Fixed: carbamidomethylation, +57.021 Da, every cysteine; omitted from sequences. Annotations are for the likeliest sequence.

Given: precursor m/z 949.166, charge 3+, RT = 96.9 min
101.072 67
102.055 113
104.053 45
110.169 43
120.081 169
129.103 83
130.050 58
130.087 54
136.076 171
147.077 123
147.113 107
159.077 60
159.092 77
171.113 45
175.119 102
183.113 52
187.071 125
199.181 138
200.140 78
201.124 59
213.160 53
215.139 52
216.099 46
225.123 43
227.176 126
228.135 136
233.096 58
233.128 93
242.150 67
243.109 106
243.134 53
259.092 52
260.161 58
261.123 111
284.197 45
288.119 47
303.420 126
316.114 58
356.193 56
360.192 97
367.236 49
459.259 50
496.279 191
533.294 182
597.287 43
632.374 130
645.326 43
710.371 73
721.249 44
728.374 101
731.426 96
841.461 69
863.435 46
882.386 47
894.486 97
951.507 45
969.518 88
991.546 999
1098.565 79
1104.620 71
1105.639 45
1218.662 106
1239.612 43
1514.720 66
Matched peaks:
101.07  Imm-Q
102.06  Imm-E
129.10  y1-H2O+
130.09  y1-NH3+
136.08  Imm-Y
147.11  y1+
159.08  int(GT)
171.11  int(LG)
183.11  int(TV-H2O)
187.07  int(GE)
199.18  a2+
200.14  int(LN-CO)
201.12  int(TV)
215.14  int(EL-CO)
225.12  int(EL-H2O)
227.18  b2+
228.14  int(LN)
233.13  int(PY-CO)
242.15  int(LQ)
243.13  int(EL)
259.09  int(EE)
261.12  int(PY)
284.20  b3+
288.12  int(ETG)
316.11  int(GEE)
360.19  int(PYV)
367.24  b4-H2O+
459.26  int(PYVV)
496.28  y9++
533.29  y5+
645.33  int(PYVVGE)
710.37  b7-H2O+
728.37  b7+
731.43  y7+
841.46  b8+
894.49  y8+
951.51  b9-H2O+
969.52  b9+
991.55  y9+
1098.57  b10+
1104.62  y10+
1218.66  y11+
1239.61  b12-NH3+
1514.72  b14+
Sequence: ILGTVDELQETGEELNIPYVVGETVK
Posterior probability: 99%
Other contenders: n/a
Mods: none
Intensity explained: 76%
Neutral mass: 2844.476 Da

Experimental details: Digest: trypsin. How were the ions fragmented? By HCD.